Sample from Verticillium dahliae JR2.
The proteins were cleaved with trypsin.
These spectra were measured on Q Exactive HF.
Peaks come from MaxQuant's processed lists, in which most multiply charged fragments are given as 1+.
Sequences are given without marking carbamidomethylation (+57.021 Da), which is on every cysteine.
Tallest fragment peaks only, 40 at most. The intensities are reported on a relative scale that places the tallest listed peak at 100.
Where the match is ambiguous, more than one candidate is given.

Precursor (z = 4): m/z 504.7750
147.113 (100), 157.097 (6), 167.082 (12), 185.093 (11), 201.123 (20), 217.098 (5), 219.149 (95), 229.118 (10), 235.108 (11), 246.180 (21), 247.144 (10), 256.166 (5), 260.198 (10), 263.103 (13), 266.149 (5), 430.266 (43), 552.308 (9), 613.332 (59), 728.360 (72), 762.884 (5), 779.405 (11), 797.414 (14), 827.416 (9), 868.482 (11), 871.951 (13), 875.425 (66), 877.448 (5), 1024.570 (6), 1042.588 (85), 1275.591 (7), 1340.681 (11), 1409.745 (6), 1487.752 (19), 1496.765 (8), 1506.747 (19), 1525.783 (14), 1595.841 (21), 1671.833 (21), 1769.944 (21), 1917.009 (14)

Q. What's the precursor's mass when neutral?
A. 2015.071 Da, from (m/z − 1.00728) × 4.

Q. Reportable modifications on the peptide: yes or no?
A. No, none to report.

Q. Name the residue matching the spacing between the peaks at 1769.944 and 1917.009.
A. The interval measures 147.065 and matches phenylalanine (F), residue mass 147.068.

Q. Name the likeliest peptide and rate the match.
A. VFDLEVRDERDLVPSVK
Confidence: 99%
Other contenders: n/a

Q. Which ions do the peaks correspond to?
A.
mz,ion
147.113,y1+
246.180,y2+
430.266,y4+
1042.588,y9+
552.308,y14+++
1769.944,y15+
1917.009,y16+
247.144,b2+
1487.752,b12+
256.166,y5-H2O++
1024.570,y9-H2O+
877.448,b15-NH3++
219.149,a2+
157.097,PS-CO internal
167.082,PS-H2O internal
185.093,PS internal
201.123,DL-CO internal
229.118,DL internal
235.108,FD-CO internal
263.103,FD internal

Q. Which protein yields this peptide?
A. 2,3-bisphosphoglycerate-independent phosphoglycerate mutase (BJF96_g4189, A0A2J8C680), residues 356 to 372.

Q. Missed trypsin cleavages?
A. 2 skipped, after R7 and R10.

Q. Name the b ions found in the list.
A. b2 and b12.

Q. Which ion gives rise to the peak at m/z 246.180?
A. m/z 246.180 is y2+: the last 2 residues (VK), charge 1+.